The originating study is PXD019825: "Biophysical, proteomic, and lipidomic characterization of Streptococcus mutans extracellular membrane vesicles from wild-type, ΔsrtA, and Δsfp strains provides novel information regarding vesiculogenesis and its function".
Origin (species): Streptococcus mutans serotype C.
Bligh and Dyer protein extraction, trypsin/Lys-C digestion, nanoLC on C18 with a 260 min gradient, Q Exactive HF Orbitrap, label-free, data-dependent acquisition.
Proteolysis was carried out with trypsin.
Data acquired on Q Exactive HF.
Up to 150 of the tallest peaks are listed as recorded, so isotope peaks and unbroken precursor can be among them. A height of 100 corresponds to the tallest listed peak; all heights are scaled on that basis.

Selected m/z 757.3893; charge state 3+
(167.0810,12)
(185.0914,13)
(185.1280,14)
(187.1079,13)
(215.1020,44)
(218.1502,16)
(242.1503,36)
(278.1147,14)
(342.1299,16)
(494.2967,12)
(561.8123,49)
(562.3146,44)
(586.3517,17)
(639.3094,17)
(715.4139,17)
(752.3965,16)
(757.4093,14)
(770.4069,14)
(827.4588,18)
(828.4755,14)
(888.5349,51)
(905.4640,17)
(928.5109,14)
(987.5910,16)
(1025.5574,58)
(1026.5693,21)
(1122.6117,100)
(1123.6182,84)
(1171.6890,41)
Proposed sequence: IQAEAGSLYNTPPTYGIYIAK
How sure: 90%
PTMs: none
Intensity explained: 65%
Observed mass: 2269.146 Da
Stretches of unproven order: I1-Q2, A3-L8, Y9-T11, Y15-I17, Y18-I19, A20-K21
Fragment annotation:
- 218.15: y2
- 494.30: y4
- 827.46: y7
- 928.51: y8
- 1025.56: y9
- 1122.61: y10
- 561.81: y10 2+
- 242.15: b2
- 770.41: b8
- 639.31: b7-H2O
- 752.40: b8-H2O
- 185.13: internal IA
- 278.11: internal YN
- 562.31: y10 2+ isotope
- 1026.57: y9 isotope
- 1123.62: y10 isotope